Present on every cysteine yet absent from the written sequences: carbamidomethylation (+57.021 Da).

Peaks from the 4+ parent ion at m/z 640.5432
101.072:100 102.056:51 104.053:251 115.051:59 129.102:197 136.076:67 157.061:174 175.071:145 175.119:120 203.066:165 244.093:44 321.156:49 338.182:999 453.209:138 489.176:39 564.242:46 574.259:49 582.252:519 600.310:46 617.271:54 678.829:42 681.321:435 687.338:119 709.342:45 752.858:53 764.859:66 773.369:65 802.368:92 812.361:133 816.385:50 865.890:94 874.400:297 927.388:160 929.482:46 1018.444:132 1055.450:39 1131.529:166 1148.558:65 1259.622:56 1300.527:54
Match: SDQSRLDSELKNMQDMVEDYR
Reliability: 0.99
Elemental formula: C103H167N31O41S2
Calculated mass: 2558.1377 Da
Precursor mass error: +2.3 ppm
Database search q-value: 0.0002
Protein match: Keratin, type II cytoskeletal 1 (KRT1, P04264)
Residues: 247-267
Taxon: Homo sapiens
Order taken from the database: S1-D2, Q3-R5, S8-E9, N12-M13
Labelled peaks:
- immonium Q, 101.072
- immonium E, 102.056
- immonium M, 104.053
- immonium Y, 136.076
- a2, 175.071
- y1, 175.119
- b2, 203.066
- int. DQ, 244.093
- y2-NH3, 321.156
- y2, 338.182
- y3, 453.209
- int. NMQD, 489.176
- y4-H2O, 564.242
- b5, 574.259
- y4, 582.252
- b12-NH3²⁺, 678.829
- y5, 681.321
- b6, 687.338
- b13²⁺, 752.858
- b7, 802.368
- y6, 812.361
- b15-NH3²⁺, 865.890
- b15²⁺, 874.400
- y7, 927.388
- b9, 1018.444
- y8, 1055.450
- b10, 1131.529
- b11, 1259.622
- y10, 1300.527

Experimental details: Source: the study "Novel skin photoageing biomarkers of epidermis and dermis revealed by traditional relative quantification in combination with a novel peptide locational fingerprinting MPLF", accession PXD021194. The sample was taken from Homo sapiens. Recorded for this sample: material: skin epidermis. Digestion protease: trypsin. Instrument: Q Exactive (fragmentation by HCD).